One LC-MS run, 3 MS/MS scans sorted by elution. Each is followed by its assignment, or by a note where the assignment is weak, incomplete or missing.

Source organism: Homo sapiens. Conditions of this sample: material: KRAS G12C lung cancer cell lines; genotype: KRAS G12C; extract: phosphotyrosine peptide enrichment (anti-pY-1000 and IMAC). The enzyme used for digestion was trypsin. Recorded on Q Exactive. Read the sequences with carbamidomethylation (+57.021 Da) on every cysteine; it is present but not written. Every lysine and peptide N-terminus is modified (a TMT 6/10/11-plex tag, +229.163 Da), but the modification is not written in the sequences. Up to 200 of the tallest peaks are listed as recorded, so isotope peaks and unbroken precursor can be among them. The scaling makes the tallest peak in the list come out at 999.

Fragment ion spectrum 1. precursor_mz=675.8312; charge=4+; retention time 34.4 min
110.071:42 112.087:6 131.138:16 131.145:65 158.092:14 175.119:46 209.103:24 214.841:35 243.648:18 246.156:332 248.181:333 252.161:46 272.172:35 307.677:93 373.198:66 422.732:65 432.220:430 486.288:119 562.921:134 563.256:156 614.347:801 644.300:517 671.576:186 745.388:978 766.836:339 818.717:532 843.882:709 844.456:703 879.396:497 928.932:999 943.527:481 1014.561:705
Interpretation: QCVINVPSLCGM(+15.99)DHT(+79.97)EKR picked at isotope +2
Estimated confidence: 35%
Could also be: QCVINVPS(+79.97)LCGM(+15.99)DHTEKR picked at isotope +2 [25%]
Localization is not certain.
Annotated peaks (best match): 175.119: y1+ | 844.456: b5+ | 943.527: b6+ | 928.932: b14++ | 158.092: y1-NH3+ | 110.071: immonium H | 112.087: immonium R-NH3 | 131.138: reporter ion | 131.145: reporter ion

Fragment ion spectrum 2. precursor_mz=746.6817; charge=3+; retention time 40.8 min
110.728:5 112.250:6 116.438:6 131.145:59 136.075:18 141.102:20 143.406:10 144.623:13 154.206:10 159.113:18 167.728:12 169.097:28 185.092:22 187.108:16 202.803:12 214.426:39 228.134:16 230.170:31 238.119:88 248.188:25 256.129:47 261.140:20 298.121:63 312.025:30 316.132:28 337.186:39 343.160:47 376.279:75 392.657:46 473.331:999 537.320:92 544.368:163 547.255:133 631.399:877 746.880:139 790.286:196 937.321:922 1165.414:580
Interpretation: SDDY(+79.97)M(+15.99)PMSPASVSAPK picked at isotope +1
Estimated confidence: 95%
Annotated peaks: 376.279: y1+ | 473.331: y2+ | 544.368: y3+ | 631.399: y4+ | 547.255: b3+ | 790.286: b4+ | 937.321: b5+ | 1165.414: b7+ | 141.102: internal PA-CO | 159.113: internal SV-CO | 169.097: internal PA | 185.092: internal SP | 187.108: internal SV | 238.119: internal SPA-H2O | 256.129: internal SPA | 298.121: internal PMS-H2O | 316.132: internal PMS | 343.160: internal SPAS | 136.075: immonium Y | 230.170: intact tag | 131.145: reporter ion

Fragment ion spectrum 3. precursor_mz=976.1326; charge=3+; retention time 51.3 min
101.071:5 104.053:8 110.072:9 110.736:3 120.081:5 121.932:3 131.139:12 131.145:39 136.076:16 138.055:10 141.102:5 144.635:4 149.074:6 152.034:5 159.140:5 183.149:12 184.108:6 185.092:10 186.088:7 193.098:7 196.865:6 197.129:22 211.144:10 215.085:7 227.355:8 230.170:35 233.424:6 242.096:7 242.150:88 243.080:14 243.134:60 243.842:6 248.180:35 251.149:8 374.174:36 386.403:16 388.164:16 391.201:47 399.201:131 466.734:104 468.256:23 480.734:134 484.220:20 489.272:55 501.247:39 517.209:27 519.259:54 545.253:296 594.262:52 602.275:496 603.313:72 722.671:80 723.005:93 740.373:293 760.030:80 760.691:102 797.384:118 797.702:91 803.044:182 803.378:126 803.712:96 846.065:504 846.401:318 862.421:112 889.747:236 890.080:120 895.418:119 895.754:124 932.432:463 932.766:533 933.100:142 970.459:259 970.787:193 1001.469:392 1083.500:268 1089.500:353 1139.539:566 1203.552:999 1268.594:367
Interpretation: MQNHGYENPTY(+79.97)KYLEQMQI picked at isotope +1
Estimated confidence: 90%
Could also be: MQNHGYENPTYKY(+79.97)LEQMQI picked at isotope +1 [5%]
Localization is not certain.
Annotated peaks (best match): 391.201: y3+ | 519.259: y4+ | 489.272: b2+ | 603.313: b3+ | 740.373: b4+ | 399.201: b5++ | 480.734: b6++ | 1089.500: b7+ | 545.253: b7++ | 1203.552: b8+ | 602.275: b8++ | 1001.469: b12++ | 1139.539: b14++ | 242.150: y2-H2O+ | 243.134: y2-NH3+ | 374.174: y3-NH3+ | 501.247: y4-H2O+ | 388.164: internal QMQ | 517.209: internal EQMQ | 101.071: immonium Q | 104.053: immonium M | 110.072: immonium H | 136.076: immonium Y | 230.170: intact tag | 131.139: reporter ion | 131.145: reporter ion